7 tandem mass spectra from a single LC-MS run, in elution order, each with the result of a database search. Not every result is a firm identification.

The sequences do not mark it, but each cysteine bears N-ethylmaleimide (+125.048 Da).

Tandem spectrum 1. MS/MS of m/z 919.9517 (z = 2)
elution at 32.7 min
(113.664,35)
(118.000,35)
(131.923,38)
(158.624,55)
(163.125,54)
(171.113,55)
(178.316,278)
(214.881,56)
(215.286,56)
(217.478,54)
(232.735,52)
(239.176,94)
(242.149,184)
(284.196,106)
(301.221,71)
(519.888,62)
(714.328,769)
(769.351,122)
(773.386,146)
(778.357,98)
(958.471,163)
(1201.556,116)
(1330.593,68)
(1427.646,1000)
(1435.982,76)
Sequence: VAIQPEGGEGQGAEQAAAR
Match confidence: 90%
Close rivals: none close
Error: -1.6 ppm | Bonds covered: 7 of 18 | Neutral mass: 1837.889 Da
Fragment assignments: 773.386 (y8), 958.471 (y10), 1201.556 (y13), 1330.593 (y14), 1427.646 (y15), 714.328 (y15++), 778.357 (y16++), 171.113 (b2), 284.196 (b3), 769.351 (y16-H2O++), 242.149 (internal IQ)

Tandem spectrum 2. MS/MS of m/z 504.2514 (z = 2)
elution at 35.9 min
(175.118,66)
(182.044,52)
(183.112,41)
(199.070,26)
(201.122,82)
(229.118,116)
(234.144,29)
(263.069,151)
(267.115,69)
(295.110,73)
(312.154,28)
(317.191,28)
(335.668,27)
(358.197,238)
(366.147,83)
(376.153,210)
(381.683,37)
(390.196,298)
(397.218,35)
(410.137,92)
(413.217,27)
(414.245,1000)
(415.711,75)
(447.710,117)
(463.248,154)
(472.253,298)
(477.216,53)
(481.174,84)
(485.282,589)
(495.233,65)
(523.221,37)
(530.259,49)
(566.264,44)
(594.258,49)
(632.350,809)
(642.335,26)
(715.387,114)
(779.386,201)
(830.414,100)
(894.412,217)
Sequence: LDM[Oxidation]FAPAAR
Match confidence: 99%
Close rivals: none close
Error: -2.3 ppm | Bonds covered: 7 of 8 | Neutral mass: 1006.488 Da
Fragment assignments: 175.118 (y1), 317.191 (y3), 414.245 (y4), 485.282 (y5), 632.350 (y6), 779.386 (y7), 390.196 (y7++), 894.412 (y8), 447.710 (y8++), 229.118 (b2), 376.153 (b3), 523.221 (b4), 594.258 (b5), 397.218 (y4-NH3), 715.387 (y7-CH4SO), 358.197 (y7-CH4SO++), 381.683 (y7-NH3++), 830.414 (y8-CH4SO), 415.711 (y8-CH4SO++), 312.154 (b3-CH4SO), 530.259 (b5-CH4SO), 201.122 (a2), 566.264 (a5), 472.253 (precursor-CH4SO++), 263.069 (internal DM[Oxidation]), 267.115 (internal M[Oxidation]F-CO), 295.110 (internal M[Oxidation]F), 366.147 (internal M[Oxidation]FA), 410.137 (internal DM[Oxidation]F), 481.174 (internal DM[Oxidation]FA)

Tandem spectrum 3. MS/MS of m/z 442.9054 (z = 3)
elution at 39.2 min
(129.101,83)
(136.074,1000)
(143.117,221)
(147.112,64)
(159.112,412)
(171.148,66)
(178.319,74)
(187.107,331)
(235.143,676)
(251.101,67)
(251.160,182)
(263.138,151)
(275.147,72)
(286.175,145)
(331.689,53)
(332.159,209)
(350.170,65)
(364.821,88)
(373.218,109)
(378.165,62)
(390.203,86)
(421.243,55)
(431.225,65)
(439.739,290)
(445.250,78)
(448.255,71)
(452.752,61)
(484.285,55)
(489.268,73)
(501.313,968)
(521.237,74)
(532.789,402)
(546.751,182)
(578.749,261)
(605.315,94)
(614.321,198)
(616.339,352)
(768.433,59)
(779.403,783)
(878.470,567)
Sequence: VYSVVYDPTRK
Match confidence: 99%
Close rivals: none close
Error: -2.7 ppm | Bonds covered: 8 of 10 | Neutral mass: 1325.694 Da
Fragment assignments: 147.112 (y1), 501.313 (y4), 251.160 (y4++), 616.339 (y5), 779.403 (y6), 390.203 (y6++), 878.470 (y7), 439.739 (y7++), 489.268 (y8++), 532.789 (y9++), 614.321 (y10++), 263.138 (b2), 350.170 (b3), 129.101 (y1-H2O), 484.285 (y4-NH3), 605.315 (y10-H2O++), 332.159 (b3-H2O), 431.225 (b4-H2O), 235.143 (a2), 159.112 (internal SV-CO), 187.107 (internal SV), 251.101 (internal YS), 286.175 (internal SVV), 378.165 (internal VYD), 136.074 (immonium Y)

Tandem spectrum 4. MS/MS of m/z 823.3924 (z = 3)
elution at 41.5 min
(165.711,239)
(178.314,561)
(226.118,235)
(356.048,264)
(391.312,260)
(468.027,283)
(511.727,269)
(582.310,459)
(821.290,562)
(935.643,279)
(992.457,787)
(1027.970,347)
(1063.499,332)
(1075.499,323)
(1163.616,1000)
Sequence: AATVAAPNYSEDDPPSGSGHNVLAK
Match confidence: 60%
Close rivals: none close
Neutral mass: 2467.155 Da
Fragment assignments: 1163.616 (y12), 582.310 (y12++), 992.457 (y19++), 1027.970 (y20++), 1063.499 (y21++), 1075.499 (b11), 226.118 (b3-H2O)

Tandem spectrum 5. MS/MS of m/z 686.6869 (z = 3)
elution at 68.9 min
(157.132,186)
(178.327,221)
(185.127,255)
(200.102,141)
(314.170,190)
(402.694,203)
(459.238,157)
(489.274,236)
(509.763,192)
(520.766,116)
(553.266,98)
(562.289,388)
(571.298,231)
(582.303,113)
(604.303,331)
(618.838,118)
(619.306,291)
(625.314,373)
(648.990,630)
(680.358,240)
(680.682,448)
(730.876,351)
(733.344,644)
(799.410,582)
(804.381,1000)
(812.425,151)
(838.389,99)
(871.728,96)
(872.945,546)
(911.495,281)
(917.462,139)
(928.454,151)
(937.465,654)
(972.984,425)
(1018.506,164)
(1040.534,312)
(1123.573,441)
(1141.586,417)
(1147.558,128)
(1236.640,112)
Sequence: IAEFHTLVETLAEDEGRK
Match confidence: 99%
Close rivals: none close
Error: -2.0 ppm | Bonds covered: 14 of 17 | Neutral mass: 2057.039 Da
Fragment assignments: 489.274 (y4), 604.303 (y5), 733.344 (y6), 804.381 (y7), 402.694 (y7++), 917.462 (y8), 459.238 (y8++), 1018.506 (y9), 509.763 (y9++), 1147.558 (y10), 680.358 (y12++), 730.876 (y13++), 799.410 (y14++), 872.945 (y15++), 582.303 (y15+++), 937.465 (y16++), 625.314 (y16+++), 972.984 (y17++), 648.990 (y17+++), 185.127 (b2), 314.170 (b3), 812.425 (b7), 911.495 (b8), 1040.534 (b9), 520.766 (b9++), 1141.586 (b10), 571.298 (b10++), 928.454 (y16-H2O++), 1123.573 (b10-H2O), 562.289 (b10-H2O++), 618.838 (b11-H2O++), 157.132 (a2), 680.682 (precursor-H2O+++)

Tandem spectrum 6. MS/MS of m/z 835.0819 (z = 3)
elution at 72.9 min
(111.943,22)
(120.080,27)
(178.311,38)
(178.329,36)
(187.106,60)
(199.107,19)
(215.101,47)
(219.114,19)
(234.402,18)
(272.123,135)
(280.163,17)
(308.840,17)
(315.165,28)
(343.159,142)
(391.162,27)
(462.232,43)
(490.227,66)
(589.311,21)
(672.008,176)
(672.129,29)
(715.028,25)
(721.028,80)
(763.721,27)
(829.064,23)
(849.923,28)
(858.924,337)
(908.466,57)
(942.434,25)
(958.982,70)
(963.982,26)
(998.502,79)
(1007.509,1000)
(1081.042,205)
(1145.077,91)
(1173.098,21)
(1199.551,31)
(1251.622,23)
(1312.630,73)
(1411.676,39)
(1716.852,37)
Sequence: DVGAFPTVPAHVLQEHTDEVWR
Match confidence: 99%
Close rivals: none close
Error: -2.1 ppm | Bonds covered: 13 of 21 | Neutral mass: 2502.224 Da
Fragment assignments: 589.311 (y4), 942.434 (y7), 1199.551 (y9), 1312.630 (y10), 1411.676 (y11), 1716.852 (y14), 858.924 (y14++), 908.466 (y15++), 958.982 (y16++), 1007.509 (y17++), 1081.042 (y18++), 1145.077 (y20++), 763.721 (y20+++), 215.101 (b2), 272.123 (b3), 343.159 (b4), 490.227 (b5), 849.923 (b16++), 998.502 (y17-H2O++), 187.106 (a2), 315.165 (a4), 462.232 (a5), 829.064 (precursor-H2O+++), 199.107 (internal PT), 219.114 (internal AF), 120.080 (immonium F)

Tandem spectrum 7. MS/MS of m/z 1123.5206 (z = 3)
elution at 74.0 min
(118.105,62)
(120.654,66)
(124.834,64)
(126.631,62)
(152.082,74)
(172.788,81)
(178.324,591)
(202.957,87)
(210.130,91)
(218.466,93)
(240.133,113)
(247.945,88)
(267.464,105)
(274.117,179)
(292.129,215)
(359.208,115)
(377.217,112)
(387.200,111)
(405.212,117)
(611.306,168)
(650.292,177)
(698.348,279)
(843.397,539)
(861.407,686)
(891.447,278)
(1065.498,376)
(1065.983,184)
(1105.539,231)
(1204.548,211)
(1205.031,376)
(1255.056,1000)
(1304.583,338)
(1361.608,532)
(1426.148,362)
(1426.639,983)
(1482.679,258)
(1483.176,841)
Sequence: FGSILENVTYDYATREPNYEDTGITENTR
Match confidence: 90%
Close rivals: none close
Error: -2.4 ppm | Bonds covered: 9 of 28 | Neutral mass: 3367.540 Da
Fragment assignments: 891.447 (y8), 1065.498 (y18++), 1204.548 (y20++), 1255.056 (y21++), 1304.583 (y22++), 1361.608 (y23++), 1426.148 (y24++), 1482.679 (y25++), 292.129 (b3), 405.212 (b4), 274.117 (b3-H2O), 387.200 (b4-H2O), 377.217 (a4), 1426.639 (y24++ iso1), 1483.176 (y25++ iso1)

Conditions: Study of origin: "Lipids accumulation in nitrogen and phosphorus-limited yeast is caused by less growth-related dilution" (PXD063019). Species listed for the study: Yarrowia lipolytica and Rhodotorula toruloides. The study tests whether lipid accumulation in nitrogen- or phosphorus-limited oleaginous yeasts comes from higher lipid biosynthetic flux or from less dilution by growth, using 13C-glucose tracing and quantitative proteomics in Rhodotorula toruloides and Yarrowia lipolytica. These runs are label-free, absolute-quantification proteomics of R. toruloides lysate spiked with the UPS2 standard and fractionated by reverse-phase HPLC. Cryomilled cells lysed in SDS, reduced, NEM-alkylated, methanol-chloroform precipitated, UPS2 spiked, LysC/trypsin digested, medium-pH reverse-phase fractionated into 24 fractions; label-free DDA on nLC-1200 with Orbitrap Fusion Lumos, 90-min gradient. Sample details: strain: IFO0880; material: cells; method: label-free data-dependent acquisition, Orbitrap Fusion Lumos. For digestion, trypsin was used. For these spectra the fragmentation method was HCD.